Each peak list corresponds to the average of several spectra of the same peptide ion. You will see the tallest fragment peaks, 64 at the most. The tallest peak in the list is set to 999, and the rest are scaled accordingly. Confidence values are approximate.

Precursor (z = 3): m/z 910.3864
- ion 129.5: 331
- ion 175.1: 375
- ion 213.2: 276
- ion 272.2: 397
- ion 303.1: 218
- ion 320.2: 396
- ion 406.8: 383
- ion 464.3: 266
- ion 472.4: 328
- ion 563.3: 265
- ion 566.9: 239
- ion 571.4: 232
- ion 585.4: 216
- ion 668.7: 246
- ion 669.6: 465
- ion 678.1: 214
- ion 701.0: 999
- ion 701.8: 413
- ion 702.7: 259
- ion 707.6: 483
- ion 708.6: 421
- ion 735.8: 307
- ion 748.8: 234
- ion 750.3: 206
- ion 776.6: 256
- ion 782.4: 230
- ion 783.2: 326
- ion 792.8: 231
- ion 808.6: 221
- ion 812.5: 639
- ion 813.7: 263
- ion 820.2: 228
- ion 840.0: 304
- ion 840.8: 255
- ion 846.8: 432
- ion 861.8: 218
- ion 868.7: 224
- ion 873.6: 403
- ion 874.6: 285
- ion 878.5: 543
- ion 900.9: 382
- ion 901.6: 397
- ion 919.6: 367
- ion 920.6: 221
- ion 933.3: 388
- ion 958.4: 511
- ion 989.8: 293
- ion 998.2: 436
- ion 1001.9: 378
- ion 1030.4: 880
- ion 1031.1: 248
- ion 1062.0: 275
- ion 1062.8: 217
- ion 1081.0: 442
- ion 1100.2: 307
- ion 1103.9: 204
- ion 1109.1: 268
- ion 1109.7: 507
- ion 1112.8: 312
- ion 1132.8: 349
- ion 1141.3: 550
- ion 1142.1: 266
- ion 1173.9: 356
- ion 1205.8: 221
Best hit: GDM[Oxidation]EGTGSNGEDM[Oxidation]QM[Oxidation]VDDARLPLSR
Chance of being right: 99%
Mods: oxidation on M3, oxidation on M13 and oxidation on M15; Theoretical neutral mass: 2728.1375 Da; Backbone bonds with an ion: 14 of 24; Residues whose order the peaks leave open: G1-M3, G7-S8, G10-E11, M13-M15, V16-D17, A19-R20, P22-S24
Annotated peaks: 175.1 y1, 472.4 y4, 585.4 y5, 812.5 y7, 406.8 y7 2+, 464.3 y8 2+, 571.4 y10 2+, 782.4 y13 2+, 840.0 y14 2+, 933.3 y16 2+, 989.8 y17 2+, 1062.0 y19 2+, 1112.8 y20 2+, 1141.3 y21 2+, 1205.8 y22 2+, 320.2 b3, 813.7 y7 isotope

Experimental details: The sample was obtained from Zea mays. Fragmentation type: HCD. Fragment tolerance: 0.5 m/z.